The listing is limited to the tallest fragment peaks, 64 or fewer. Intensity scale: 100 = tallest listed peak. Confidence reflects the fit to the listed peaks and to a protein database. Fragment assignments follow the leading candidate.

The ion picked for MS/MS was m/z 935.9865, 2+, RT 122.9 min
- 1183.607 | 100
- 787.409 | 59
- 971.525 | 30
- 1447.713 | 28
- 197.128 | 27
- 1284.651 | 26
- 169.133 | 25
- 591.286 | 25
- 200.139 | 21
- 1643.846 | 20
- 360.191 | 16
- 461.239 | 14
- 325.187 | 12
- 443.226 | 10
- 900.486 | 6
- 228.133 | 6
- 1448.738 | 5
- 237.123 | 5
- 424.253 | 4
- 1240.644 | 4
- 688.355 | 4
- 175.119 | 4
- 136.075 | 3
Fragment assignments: imm Y = 136.075, PV-CO internal = 169.133, y1 = 175.119, PV internal = 197.128, a2 = 200.139, b2 = 228.133, b3 = 325.187, PVY internal = 360.191, b4 = 424.253, PVYT internal = 461.239, y5 = 591.286, b6 = 688.355, y7 = 787.409, y8 = 900.486, y9 = 971.525, y11 = 1183.607, y12 = 1284.651, y13 = 1447.713, y15 = 1643.846
Potential peptides:
* NLPVYTPDAIPVPGFDR | 99%
Precursor error: -2.2 ppm | Intensity explained: 95% | Backbone bonds with an ion: 10 of 16 | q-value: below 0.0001 | Organism: Chlamydomonas reinhardtii | Measured neutral mass: 1869.958 Da | Residues the ladder does not order: N1-L2, P7-D8, P11-V12, P13-D16

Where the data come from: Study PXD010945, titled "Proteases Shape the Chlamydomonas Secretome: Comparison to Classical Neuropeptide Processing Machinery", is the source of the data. The specimen is from Chlamydomonas reinhardtii. Conditions of this sample: material: soluble secretome of mating gametes; extract: SDS-PAGE gel slice, tryptic digest. Proteins were digested with trypsin. Acquired on Orbitrap Fusion.